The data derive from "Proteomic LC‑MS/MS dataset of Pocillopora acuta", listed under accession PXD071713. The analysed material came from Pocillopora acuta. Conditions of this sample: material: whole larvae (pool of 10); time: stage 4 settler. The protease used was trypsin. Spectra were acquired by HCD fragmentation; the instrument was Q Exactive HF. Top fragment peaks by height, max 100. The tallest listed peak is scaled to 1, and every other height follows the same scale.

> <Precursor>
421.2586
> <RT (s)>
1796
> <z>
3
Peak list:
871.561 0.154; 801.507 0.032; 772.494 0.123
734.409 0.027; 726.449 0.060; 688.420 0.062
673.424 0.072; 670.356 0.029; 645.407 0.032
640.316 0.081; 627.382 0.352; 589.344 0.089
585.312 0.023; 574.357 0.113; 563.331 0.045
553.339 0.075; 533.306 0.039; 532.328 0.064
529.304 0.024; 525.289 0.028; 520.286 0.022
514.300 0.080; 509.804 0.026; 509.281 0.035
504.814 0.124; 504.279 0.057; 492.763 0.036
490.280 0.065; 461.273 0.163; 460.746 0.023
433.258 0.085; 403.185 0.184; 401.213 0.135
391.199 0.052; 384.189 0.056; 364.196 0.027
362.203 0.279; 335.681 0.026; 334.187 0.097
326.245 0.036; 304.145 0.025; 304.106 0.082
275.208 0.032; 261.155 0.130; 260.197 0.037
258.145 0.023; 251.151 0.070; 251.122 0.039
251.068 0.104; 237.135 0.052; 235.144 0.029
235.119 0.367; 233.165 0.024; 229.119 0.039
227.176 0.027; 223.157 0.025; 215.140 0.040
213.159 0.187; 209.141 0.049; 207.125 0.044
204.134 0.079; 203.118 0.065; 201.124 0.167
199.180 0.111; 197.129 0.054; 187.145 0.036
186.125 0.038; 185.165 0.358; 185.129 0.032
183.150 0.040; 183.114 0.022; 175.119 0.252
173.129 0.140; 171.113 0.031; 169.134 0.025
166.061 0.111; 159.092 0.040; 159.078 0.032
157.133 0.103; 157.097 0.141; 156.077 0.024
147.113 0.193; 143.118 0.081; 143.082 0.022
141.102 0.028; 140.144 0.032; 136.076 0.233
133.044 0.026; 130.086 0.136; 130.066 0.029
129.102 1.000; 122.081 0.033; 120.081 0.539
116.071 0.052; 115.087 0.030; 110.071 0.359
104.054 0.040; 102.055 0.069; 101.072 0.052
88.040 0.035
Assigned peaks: 129.102 a2 | 110.071 Imm-H | 362.203 y4 | 147.113 y1 | 461.273 y5 | 871.561 y9 | 157.097 b2 | 130.086 y1-NH3 | 261.155 y3 | 504.814 y10^2 | 772.494 y8 | 574.357 y6 | 334.187 int. VPH | 589.344 b6 | 433.258 int. VPHV | 204.134 y2 | 553.339 y11^2 | 673.424 y7 | 490.280 b5 | 532.328 int. PHVVV | 688.420 b7 | 186.125 y2-H2O | 645.407 int. PHVVVL | 801.507 b8 | 258.145 int. VTG
Proposed peptide: GVPHVVVLVTGGK
Conf.: 99%
Modified residues: none | Explained intensity: 39% | Bonds covered: 11 of 12 | Measured neutral mass: 1260.754 Da